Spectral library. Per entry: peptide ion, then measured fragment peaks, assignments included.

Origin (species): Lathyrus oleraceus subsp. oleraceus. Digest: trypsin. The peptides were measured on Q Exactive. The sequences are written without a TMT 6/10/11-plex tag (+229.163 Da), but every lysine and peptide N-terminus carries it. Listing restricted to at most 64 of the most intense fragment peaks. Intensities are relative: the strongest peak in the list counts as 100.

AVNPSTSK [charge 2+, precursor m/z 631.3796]
110.071(2)
136.075(1)
157.097(1)
173.150(4)
175.156(1)
186.153(5)
188.160(4)
197.474(1)
212.103(1)
214.119(1)
222.813(1)
228.831(1)
229.167(2)
230.170(70) (cleaved tag)
247.195(3)
253.252(100)
255.250(81)
257.257(63)
259.264(42)
268.129(2)
273.212(23) (a1)
274.160(1)
282.550(1)
285.915(1)
301.207(51) (b1)
336.018(1)
339.234(1)
351.311(3)
372.281(11) (a2)
376.276(17) (y1)
396.889(1)
400.275(23) (b2)
418.604(1)
463.308(11) (y2)
469.297(3)
486.323(10) (a3)
514.318(30) (b3)
564.354(9) (y3)
591.309(2)
593.324(4)
651.388(5) (y4)
698.406(3) (b5)
730.427(3) (y5-18)
748.440(43) (y5)
799.456(3) (b6)
845.454(2) (y6-17)
862.484(15) (y6)
864.188(2)
864.615(2)
904.494(2)
961.553(6) (y7)
1086.610(2)
1104.621(9)
1106.634(14)
1261.746(35) (parent)
Assignment confidence: very high

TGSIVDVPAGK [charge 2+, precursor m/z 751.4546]
173.150(7)
186.153(4)
188.159(2)
229.167(1)
230.170(40) (cleaved tag)
240.134(2)
248.180(1)
253.248(100)
255.250(63)
257.261(28)
259.269(15)
279.178(1)
287.191(2)
303.223(5) (a1)
309.244(1)
331.217(8) (b1)
351.312(2)
372.223(1)
376.276(6) (y1)
388.239(5) (b2)
433.297(13) (y2)
445.262(1)
446.272(4)
457.260(3) (b3-18)
475.271(25) (b3)
504.335(4) (y3)
514.321(1) (y8^2)
542.350(2)
555.354(2)
560.360(13) (a4)
570.346(2) (b4-18)
583.375(1) (y4-18)
588.355(19) (b4)
600.384(1)
601.386(56) (y4)
648.405(1)
659.430(2) (a5)
687.422(7) (b5)
700.456(19) (y5)
704.454(1)
730.466(2)
758.423(2)
784.439(4) (b6-18)
801.449(2)
802.451(70) (b6)
815.482(5) (y6)
873.524(3) (a7)
893.541(12)
901.519(9) (b7)
906.491(1)
914.549(4) (y7)
1027.629(1) (y8)
1171.686(1) (y10)
1346.782(7)
1501.896(25) (parent)
Assignment confidence: very high

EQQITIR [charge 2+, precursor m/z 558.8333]
112.087(4) (Imm-R-17)
115.087(4)
116.071(6)
136.076(9)
158.092(10) (y1-17)
173.150(3)
175.119(53) (y1)
186.153(5)
187.144(6)
188.160(3)
215.139(4)
229.167(2)
230.170(37) (cleaved tag)
239.114(3)
240.098(7)
252.653(4)
253.245(100)
255.249(76)
257.125(8)
257.265(45)
259.272(40)
271.177(8) (y2-17)
288.203(5) (y2)
304.162(3)
313.208(3)
331.218(7) (a1)
332.155(5)
342.200(4)
359.213(13) (b1)
376.274(2)
389.249(3) (y3)
406.721(2)
415.236(5)
436.219(4)
454.230(3)
459.277(4) (a2)
470.245(2) (b2-17)
487.271(23) (b2)
502.335(3) (y4)
504.299(11)
504.331(3)
509.293(6)
528.291(3)
537.287(16)
587.336(10) (a3)
615.330(48) (b3)
630.394(4) (y5)
672.356(6)
673.875(2)
700.351(12)
700.418(4) (a4)
728.414(16) (b4)
758.451(10) (y6)
785.432(4)
811.451(11) (b5-18)
829.460(11) (b5)
887.495(3)
917.516(4)
958.532(5)
959.536(19)
961.543(35)
962.465(5)
1116.658(60) (parent)
1140.635(3)
Assignment confidence: very high

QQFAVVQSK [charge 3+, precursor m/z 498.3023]
110.072(1)
117.102(3)
120.081(37) (Imm-F)
171.076(3)
171.149(4)
173.149(3)
175.119(3)
186.153(2)
194.081(1)
198.087(1)
199.071(2)
211.108(2)
228.134(3) (int. VQ)
229.650(4)
230.170(30) (cleaved tag)
247.196(2)
253.245(58)
255.250(38)
257.257(17)
259.272(9)
278.668(2)
313.243(2)
330.234(8) (a1)
344.212(2)
351.312(1)
358.229(31) (b1)
375.255(14)
376.276(30) (y1)
377.239(2)
394.265(1)
445.298(3) (y2-18)
457.298(2)
458.293(10) (a2)
462.305(2)
463.308(64) (y2)
473.293(1)
485.285(3)
486.287(96) (b2)
505.298(3)
555.345(2)
556.328(3)
571.307(3)
573.357(19) (y3-18)
574.339(21) (y3-17)
588.333(6)
591.366(36) (y3)
605.361(29) (a3)
616.328(1) (b3-17)
632.352(2)
633.356(86) (b3)
655.397(2)
672.422(1) (y4-18)
676.398(17) (a4)
687.365(2) (b4-17)
690.435(14) (y4)
703.390(2)
704.393(100) (b4)
762.444(1)
775.466(10) (a5)
789.505(3) (y5)
803.461(27) (b5)
875.531(2)
902.530(1) (b6)
1179.719(1)
Assignment confidence: very high